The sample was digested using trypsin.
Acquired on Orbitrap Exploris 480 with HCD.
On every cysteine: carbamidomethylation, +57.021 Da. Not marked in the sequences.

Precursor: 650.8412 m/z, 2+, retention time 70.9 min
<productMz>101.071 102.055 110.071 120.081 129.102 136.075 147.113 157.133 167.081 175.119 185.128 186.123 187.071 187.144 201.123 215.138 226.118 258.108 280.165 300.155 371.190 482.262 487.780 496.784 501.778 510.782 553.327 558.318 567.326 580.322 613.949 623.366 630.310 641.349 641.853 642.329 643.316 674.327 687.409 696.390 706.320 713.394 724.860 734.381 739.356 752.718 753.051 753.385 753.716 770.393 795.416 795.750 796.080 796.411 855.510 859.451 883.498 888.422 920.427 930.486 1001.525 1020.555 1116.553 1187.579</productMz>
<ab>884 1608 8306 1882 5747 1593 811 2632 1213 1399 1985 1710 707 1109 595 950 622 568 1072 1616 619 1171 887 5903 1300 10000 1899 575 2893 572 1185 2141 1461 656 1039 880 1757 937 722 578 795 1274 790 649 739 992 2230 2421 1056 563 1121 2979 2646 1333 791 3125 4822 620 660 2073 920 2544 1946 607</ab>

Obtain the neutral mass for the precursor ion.
M = (m/z − 1.00728) × 2 = 1299.668 Da.

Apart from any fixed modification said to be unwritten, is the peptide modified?
Negative.

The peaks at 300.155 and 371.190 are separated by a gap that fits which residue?
The difference is 71.035, which corresponds to alanine (A), residue mass 71.037.

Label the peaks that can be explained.
147.113 (y1), 687.409 (y7), 859.451 (y9), 930.486 (y10), 1001.525 (y11), 1116.553 (y12), 1187.579 (y13), 185.128 (b2), 300.155 (b3), 371.190 (b4), 129.102 (y1-H2O), 186.123 (y2-H2O), 157.133 (a2), 642.329 (precursor-NH3++)

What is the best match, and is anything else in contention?
LADAAGDLLDAAGK
P(correct): 0.99

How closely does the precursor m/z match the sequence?
We calculate m/z 650.8408, so the error is +0.6 ppm.

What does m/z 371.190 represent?
At m/z 371.190 the ion is b4, which denotes the first 4 residues (LADA), charge 1+.